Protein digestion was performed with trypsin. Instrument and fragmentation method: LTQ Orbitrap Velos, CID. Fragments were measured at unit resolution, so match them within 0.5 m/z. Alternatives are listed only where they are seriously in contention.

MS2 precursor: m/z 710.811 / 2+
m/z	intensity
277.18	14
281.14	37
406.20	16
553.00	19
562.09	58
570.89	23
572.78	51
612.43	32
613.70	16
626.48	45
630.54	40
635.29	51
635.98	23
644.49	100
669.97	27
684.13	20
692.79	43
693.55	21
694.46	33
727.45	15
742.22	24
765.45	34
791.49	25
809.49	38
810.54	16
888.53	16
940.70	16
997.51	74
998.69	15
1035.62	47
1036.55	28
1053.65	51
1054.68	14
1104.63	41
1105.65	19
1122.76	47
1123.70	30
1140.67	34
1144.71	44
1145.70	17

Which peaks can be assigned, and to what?
b2 = 277.18 | y2 = 281.14 | b3-H2O = 406.20 | b10++ = 570.89 | y10++ = 572.78 | y5 = 612.43 | b11++ = 644.49 | b6 = 694.46 | y6 = 727.45 | b7-H2O = 791.49 | b7 = 809.49 | b7 isotope = 810.54 | b8-H2O = 888.53 | y8 = 940.70 | y9 = 997.51 | y9 isotope = 998.69 | b9-H2O = 1035.62 | b9 = 1053.65 | b9 isotope = 1054.68 | b10 = 1140.67 | y10 = 1144.71 | y10 isotope = 1145.70

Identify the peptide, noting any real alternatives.
EFFGGRDPFSFD
Assignment confidence: 99%
Also possible: n/a

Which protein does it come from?
DnaJ homolog subfamily B member 6 (DNAJB6, O75190), residues 102 to 113.